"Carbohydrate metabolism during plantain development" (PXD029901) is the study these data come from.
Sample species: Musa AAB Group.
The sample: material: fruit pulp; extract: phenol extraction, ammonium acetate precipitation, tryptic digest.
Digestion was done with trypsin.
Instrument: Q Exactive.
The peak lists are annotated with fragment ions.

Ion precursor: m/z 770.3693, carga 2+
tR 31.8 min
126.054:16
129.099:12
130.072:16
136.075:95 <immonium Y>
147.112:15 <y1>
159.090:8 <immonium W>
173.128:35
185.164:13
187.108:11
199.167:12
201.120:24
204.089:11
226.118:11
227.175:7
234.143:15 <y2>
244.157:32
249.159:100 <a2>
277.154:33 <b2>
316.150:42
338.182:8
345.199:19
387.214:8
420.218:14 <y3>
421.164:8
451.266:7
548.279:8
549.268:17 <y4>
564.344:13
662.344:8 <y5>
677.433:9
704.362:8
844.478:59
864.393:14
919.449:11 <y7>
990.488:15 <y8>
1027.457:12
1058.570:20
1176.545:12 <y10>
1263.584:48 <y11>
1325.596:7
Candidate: YLSGEAEQIEWSK 99%
Precursor mass error: -0.8 ppm; Bond coverage: 9 of 12; Measured neutral mass: 1538.724 Da